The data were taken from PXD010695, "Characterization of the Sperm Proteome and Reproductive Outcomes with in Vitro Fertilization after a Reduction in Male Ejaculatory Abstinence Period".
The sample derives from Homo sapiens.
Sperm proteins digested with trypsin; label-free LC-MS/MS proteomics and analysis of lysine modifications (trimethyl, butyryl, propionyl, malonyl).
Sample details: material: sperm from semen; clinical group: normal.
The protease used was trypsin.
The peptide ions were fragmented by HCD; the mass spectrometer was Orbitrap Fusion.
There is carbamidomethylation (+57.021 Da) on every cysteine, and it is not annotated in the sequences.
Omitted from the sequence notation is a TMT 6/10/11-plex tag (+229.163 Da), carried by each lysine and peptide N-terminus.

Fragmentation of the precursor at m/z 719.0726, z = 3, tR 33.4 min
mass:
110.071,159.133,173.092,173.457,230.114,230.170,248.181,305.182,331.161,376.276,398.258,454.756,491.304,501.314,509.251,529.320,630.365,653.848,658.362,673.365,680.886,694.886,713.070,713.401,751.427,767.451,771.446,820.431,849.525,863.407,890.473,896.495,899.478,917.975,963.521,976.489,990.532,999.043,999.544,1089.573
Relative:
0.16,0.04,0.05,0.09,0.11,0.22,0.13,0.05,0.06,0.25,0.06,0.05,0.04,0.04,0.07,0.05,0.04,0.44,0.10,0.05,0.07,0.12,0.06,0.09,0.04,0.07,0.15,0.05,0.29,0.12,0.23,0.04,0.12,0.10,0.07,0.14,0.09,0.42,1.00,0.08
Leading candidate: no peptide assigned
Precursor neutral mass: 2154.196 Da